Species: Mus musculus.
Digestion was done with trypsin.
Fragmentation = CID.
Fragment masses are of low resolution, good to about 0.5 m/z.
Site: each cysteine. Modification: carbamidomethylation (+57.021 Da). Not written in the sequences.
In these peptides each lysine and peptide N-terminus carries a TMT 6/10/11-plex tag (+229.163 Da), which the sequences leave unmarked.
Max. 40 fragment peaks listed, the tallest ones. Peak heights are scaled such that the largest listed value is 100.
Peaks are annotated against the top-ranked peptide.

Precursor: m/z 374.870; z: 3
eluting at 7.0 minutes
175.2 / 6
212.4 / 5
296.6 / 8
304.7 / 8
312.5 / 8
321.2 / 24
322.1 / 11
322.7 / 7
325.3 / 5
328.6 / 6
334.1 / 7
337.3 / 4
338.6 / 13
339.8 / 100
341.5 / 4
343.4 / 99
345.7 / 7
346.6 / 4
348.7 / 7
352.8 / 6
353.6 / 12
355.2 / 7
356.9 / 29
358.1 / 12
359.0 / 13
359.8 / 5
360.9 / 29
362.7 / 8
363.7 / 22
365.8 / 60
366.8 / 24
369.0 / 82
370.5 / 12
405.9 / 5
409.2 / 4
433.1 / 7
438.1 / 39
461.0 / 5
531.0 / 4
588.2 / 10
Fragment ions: 175.2 (y1 +R) | 531.0 (y6) | 588.2 (y7 +G) | 343.4 (y8 2+ +P) | 438.1 (b2 +HA) | 296.6 (b4 2+ +PG) | 325.3 (b5 2+ +G) | 353.6 (b6 2+ +G) | 369.0 (precursor-H2O 3+)
Likeliest peptide: HAPGGGGGQR [near certain, 99%]
Modified residues: only the fixed ones; Chemical formula: C43[13C]4H76N17[15N]O14; Calculated mass: 1121.5893 Da; Intensity explained: 36%; Bond coverage: 6 of 9; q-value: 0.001; Order not shown by the fragments: H1-A2, G7-Q9